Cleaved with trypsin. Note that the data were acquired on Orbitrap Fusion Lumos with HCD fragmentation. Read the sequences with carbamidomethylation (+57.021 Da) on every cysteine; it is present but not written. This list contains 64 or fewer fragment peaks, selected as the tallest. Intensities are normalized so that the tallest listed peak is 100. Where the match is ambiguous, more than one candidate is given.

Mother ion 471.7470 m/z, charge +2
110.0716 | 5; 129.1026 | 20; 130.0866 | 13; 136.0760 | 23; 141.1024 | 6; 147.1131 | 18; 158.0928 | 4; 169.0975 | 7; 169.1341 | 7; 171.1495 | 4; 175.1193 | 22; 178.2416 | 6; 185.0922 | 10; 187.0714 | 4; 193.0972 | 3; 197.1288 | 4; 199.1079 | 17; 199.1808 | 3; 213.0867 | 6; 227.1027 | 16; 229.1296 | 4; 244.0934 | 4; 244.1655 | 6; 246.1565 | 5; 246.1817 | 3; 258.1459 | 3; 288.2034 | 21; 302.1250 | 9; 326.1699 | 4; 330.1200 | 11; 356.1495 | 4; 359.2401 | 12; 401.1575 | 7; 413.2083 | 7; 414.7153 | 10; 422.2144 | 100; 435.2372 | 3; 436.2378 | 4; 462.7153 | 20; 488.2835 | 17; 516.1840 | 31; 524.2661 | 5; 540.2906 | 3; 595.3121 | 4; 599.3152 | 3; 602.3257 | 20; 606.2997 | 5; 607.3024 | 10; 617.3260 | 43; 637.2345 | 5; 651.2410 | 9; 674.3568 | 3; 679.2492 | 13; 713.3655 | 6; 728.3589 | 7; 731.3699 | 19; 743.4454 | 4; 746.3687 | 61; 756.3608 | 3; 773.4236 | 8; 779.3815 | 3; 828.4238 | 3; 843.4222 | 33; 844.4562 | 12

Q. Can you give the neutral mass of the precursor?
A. Using (m/z − 1.00728) × 2, the mass is 941.479 Da.

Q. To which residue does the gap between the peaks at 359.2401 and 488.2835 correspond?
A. The distance between the peaks is 129.0434, which fits the residue mass of glutamate (E), 129.0426.

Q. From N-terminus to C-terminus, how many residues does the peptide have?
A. The peptide has 8 residues.

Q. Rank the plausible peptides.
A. VPEEEIAR (prob. 99%)

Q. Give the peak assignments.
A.
  158.0928 y1-NH3
  169.1341 a2
  175.1193 y1
  197.1288 b2
  199.1079 int(PE-CO)
  227.1027 int(PE)
  229.1296 y2-NH3
  246.1565 y2
  326.1699 b3
  359.2401 y3
  413.2083 y7-H2O^2
  422.2144 y7^2
  488.2835 y4
  599.3152 y5-H2O
  617.3260 y5
  728.3589 y6-H2O
  746.3687 y6
  843.4222 y7

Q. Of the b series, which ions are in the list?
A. b2 and b3.